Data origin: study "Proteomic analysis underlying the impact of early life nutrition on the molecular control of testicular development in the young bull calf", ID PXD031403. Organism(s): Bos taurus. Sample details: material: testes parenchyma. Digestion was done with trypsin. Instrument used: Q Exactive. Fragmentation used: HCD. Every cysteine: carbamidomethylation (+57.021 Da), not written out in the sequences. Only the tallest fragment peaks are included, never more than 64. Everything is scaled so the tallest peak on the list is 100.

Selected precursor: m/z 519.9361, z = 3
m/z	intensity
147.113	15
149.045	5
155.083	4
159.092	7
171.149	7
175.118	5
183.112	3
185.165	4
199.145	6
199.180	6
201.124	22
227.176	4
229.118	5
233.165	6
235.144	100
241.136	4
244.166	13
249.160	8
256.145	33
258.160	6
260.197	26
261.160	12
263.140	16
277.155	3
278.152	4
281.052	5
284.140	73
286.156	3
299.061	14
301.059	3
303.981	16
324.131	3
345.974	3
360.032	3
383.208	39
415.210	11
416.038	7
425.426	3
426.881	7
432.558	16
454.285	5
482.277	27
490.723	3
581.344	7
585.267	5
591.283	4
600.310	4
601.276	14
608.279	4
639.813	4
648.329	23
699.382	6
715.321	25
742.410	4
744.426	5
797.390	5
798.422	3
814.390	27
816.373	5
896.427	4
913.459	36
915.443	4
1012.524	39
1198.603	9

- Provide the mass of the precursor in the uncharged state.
  By the relation M = (m/z − 1.00728) × 3, M is 1556.786 Da.

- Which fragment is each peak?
  147.113 (y1) | 278.152 (y2) | 415.210 (y3) | 601.276 (y5) | 715.321 (y6) | 814.390 (y7) | 913.459 (y8) | 1012.524 (y9) | 1198.603 (y10) | 648.329 (y11++) | 432.558 (y11+++) | 263.140 (b2) | 896.427 (y8-NH3) | 591.283 (y10-NH3++) | 639.813 (y11-NH3++) | 235.144 (a2) | 171.149 (internal-VV-CO) | 199.145 (internal-VV) | 256.145 (internal-PW-CO) | 258.160 (internal-WV-CO) | 284.140 (internal-PW) | 286.156 (internal-WV) | 324.131 (internal-GEH) | 383.208 (internal-VPW) | 482.277 (internal-VPWV) | 581.344 (internal-PWVVV) | 159.092 (Imm-W)

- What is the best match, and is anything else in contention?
  YVPWVVVNGEHMK (prob. 0.99)